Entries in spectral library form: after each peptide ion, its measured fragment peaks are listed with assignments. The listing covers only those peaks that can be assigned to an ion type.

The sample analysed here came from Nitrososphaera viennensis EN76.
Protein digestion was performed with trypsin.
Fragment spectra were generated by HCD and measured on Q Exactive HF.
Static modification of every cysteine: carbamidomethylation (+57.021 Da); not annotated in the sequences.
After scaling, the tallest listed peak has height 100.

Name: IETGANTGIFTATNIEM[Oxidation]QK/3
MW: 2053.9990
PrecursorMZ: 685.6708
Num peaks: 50
120.080 100 imm(F)
129.102 6 y1-H2O
145.097 8 int TA-CO
147.112 7 y1
159.076 7 int TG
173.091 8 int TA
215.138 54 a2
216.097 13 int NT
221.127 10 int FT-CO
231.112 15 int FT-H2O
243.133 57 b2
249.122 9 int FT
258.143 6 y2-NH3
275.170 8 y2
344.155 7 int TGAN
358.207 9 y3-CH4SO
422.205 23 y3
440.212 6 y7^2
487.251 8 y4-CH4SO
533.235 9 y4-H2O
551.247 41 y4
600.337 6 y5-CH4SO
664.332 24 y5
687.328 6 b7
714.376 11 y6-CH4SO
726.339 17 b8-H2O
727.325 18 b8-NH3
744.351 25 b8
761.348 5 y6-NH3
778.374 31 y6
815.421 19 y7-CH4SO
839.424 16 b9-H2O
840.410 19 b9-NH3
857.434 20 b9
862.393 6 y7-NH3
879.421 50 y7
886.460 11 y8-CH4SO
898.433 7 y17-NH3^2
932.447 8 y8-H2O
933.440 7 y8-NH3
950.459 37 y8
987.504 13 y9-CH4SO
1004.501 5 b10
1033.496 8 y9-H2O
1034.482 6 y9-NH3
1051.504 37 y9
1087.537 5 b11-H2O
1134.573 8 y10-CH4SO
1180.562 13 y10-H2O
1198.575 25 y10
Chance of being right: 0.99

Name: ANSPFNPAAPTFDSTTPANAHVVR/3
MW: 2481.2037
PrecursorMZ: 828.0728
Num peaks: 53
120.080 12 imm(F)
141.102 5 int PA-CO
169.060 4 b2-NH3
169.097 11 int PA
171.112 5 int PT-CO
175.118 7 y1
185.091 4 int SP
186.087 15 b2
199.107 5 int PT
212.102 4 int NP
217.133 8 int PF-CO
240.133 7 int PAA
245.127 8 int PF
273.118 8 b3
274.187 4 y2
283.139 5 int NPA
354.175 5 int NPAA
359.170 22 int PFN
373.254 4 y3
432.244 26 y8^2
446.202 7 int NSPF
461.202 18 int PTFD
482.768 5 y9^2
510.313 6 y4
517.239 4 b5
581.349 4 y5
598.297 8 int PFNPAA
613.265 8 b6-H2O
614.253 9 b6-NH3
631.279 10 b6
695.393 7 y6
737.369 6 y21^3
766.429 5 y7
782.343 4 b8-NH3
806.905 28 y15^2
842.422 10 y16^2
846.457 3 y8-NH3
852.393 5 b9-H2O
853.382 10 b9-NH3
863.482 100 y8
870.406 9 b9
917.963 3 y18-NH3^2
926.468 36 y18^2
964.529 23 y9
983.490 6 y19^2
1065.577 10 y10
1105.552 5 y21^2
1106.051 8 y21^2 isotope
1152.608 15 y11
1267.634 12 y12
1414.700 6 y13
1515.747 3 y14
1612.802 17 y15
Chance of being right: 0.99

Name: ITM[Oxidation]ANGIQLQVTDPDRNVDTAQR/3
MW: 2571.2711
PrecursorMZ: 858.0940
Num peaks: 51
175.118 13 y1
187.143 22 a2
191.084 12 int M[Oxidation]A-CO
197.127 6 b2-H2O
215.138 15 b2
219.079 13 int M[Oxidation]A
249.089 14 int TM[Oxidation]
320.126 10 int TM[Oxidation]A
333.120 5 int M[Oxidation]AN
344.162 16 b3-H2O
362.174 11 b3
433.210 12 b4
434.169 5 int TM[Oxidation]AN
475.261 44 y4
480.252 14 y8^2
547.251 5 b5
586.293 100 y10^2
587.245 7 b6-NH3
604.274 6 b6
643.806 6 y11^2
694.328 15 y12^2
697.325 6 int PDRNVD
743.863 19 y13^2
786.716 9 y21^3
803.397 5 y7
807.892 25 y14^2
820.400 9 y22^3
820.734 17 y22^3 isotope
836.765 7 parent-CH4SO^3
837.096 16 parent-CH4SO^3 isotope
852.092 10 parent-H2O^3
852.424 20 parent-NH3^3
864.434 36 y15^2
919.457 6 y16-H2O^2
919.952 19 y16-NH3^2
928.463 85 y16^2
933.455 5 b17-H2O^2
959.497 10 y8
985.006 26 y17^2
1013.515 67 y18^2
1062.025 12 y19-NH3^2
1070.537 71 y19^2
1097.543 16 y20-NH3^2
1106.055 76 y20^2
1147.573 15 y21-CH4SO^2
1153.572 5 y10-H2O
1154.557 10 y10-NH3
1171.060 5 y21-NH3^2
1171.575 35 y10
1179.574 23 y21^2
1230.094 6 y22^2
Chance of being right: 0.99